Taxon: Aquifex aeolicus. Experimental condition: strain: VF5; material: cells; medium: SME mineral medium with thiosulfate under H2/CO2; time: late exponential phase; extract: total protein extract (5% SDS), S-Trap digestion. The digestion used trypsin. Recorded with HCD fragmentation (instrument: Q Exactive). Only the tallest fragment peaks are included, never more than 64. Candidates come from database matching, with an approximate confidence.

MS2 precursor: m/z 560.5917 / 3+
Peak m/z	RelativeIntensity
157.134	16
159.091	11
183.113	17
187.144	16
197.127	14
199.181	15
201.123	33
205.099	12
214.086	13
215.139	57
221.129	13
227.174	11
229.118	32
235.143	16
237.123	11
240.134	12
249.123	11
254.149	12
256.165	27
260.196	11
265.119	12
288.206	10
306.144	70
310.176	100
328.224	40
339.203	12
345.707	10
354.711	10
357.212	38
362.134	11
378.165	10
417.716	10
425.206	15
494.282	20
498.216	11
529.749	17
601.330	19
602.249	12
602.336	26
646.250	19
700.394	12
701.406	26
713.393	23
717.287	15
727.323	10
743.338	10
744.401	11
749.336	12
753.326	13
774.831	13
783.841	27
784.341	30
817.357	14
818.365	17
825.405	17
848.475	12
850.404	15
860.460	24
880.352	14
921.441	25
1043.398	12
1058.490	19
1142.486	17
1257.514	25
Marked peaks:
310.176	y2
425.206	y3
850.404	y6
921.441	y7
1058.490	y8
529.749	y8^2
783.841	y12^2
229.118	b2
774.831	y12-H2O^2
201.123	a2
378.165	int(YVD)
784.341	y12^2 iso1
Top candidate: IDTYEHAYYVDYK
Conf.: 99%
PTMs: none
Formula: C79H106N16O25
Mass error: +1.1 ppm
Share of listed intensity explained: 27%
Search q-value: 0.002
Protein match: Superoxide dismutase [Fe] (sodB, O67470)
Residues: 163-175
Precursor neutral mass: 1678.753 Da